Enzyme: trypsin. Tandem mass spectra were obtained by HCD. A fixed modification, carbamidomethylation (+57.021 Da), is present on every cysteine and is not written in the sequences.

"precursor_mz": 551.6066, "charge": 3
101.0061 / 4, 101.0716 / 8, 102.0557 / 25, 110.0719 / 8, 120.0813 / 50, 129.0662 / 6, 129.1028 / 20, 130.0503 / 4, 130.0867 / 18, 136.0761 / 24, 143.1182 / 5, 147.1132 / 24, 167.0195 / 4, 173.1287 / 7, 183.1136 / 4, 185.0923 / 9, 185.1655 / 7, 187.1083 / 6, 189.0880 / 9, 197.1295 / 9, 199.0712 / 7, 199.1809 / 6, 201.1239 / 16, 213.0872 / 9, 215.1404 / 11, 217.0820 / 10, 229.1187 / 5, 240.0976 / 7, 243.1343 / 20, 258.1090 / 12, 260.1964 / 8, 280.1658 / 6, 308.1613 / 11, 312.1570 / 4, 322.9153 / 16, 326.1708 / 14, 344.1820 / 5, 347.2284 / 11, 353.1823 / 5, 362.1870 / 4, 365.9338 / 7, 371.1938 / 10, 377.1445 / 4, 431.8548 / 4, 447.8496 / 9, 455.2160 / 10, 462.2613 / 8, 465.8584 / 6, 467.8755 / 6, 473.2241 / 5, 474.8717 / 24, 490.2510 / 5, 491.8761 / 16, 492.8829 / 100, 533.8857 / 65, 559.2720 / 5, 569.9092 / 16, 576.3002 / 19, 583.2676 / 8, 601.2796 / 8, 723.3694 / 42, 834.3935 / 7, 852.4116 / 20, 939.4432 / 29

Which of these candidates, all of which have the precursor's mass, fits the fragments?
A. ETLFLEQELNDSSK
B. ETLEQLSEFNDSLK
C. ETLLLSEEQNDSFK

ETLEQLSEFNDSLK, choice B. Matched b and y ions by option: 2 for A, 12 for B and 2 for C.

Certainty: 99%
Marked peaks:
y(1)	147.11
y(2)	260.20
y(3)	347.23
y(4)	462.26
y(5)	576.30
y(6)	723.37
y(6)^2+	362.19
y(7)	852.41
y(8)	939.44
b(3)	344.18
b(4)	473.22
b(5)	601.28
y(1)-H2O	129.10
y(1)-NH3	130.09
y(5)-NH3	559.27
y(6)-H2O^2+	353.18
y(7)-H2O	834.39
b(2)-H2O	213.09
b(3)-H2O	326.17
b(4)-H2O	455.22
b(5)-H2O	583.27
a(1)	102.06
int LEQ	371.19
int FND	377.14
imm Q	101.07
imm F	120.08